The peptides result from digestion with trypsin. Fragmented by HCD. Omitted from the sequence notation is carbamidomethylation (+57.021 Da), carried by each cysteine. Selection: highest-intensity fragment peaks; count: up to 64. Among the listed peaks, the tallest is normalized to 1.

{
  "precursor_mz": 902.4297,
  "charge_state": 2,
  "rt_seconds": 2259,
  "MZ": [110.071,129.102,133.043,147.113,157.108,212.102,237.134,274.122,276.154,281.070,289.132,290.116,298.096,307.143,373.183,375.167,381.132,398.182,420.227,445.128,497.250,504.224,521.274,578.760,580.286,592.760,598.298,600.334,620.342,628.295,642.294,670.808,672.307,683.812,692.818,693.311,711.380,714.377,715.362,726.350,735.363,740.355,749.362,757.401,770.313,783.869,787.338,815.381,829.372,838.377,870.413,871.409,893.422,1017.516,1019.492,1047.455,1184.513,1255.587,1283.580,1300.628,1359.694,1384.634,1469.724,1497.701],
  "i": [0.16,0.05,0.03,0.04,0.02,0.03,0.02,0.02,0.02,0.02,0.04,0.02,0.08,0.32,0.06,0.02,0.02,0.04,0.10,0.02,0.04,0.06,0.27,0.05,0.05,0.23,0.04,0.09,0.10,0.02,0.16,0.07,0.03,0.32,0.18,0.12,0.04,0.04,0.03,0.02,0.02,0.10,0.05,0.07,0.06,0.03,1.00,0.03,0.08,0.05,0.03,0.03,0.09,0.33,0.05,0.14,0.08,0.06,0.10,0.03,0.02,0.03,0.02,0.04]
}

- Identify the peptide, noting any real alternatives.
  RSEMPADPYHVTICK
Posterior probability: 0.99
Alternatives: none

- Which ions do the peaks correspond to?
  b7 787.34; y8 1017.52; b12-H2O++ 683.81; y2 307.14; y4 521.27; b10++ 592.76; b12++ 692.82; b11++ 642.29; imm. H 110.07; b9 1047.46; b11 1283.58; y5 620.34; b13-H2O++ 740.36; y3 420.23; prec-H2O++ 893.42; b10 1184.51; b14++ 829.37; y6 757.40; b7-NH3 770.31; b3 373.18; a11 1255.59; b4 504.22; b13++ 749.36; y1-H2O 129.10; y2-H2O 289.13; internal PYH 398.18; internal PYHVTI 711.38; y1 147.11; internal PYHVT 598.30; internal PYHV 497.25; b13 1497.70; imm. C(cam) 133.04; b12 1384.63; b6 672.31; y11 1300.63; internal IC 274.12; a13 1469.72; internal TIC 375.17; y2-NH3 290.12; internal HV 237.13

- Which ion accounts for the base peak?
  The ion b7 accounts for m/z 787.338: the first 7 residues (RSEMPAD), charge 1+.

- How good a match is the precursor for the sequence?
  The expected m/z is 902.4295, making the error +0.3 ppm.

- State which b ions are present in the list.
  b3, b4, b6, b7, b9, b10, b11, b12, b13 and b14.

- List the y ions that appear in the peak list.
  y1, y2, y3, y4, y5, y6, y8 and y11.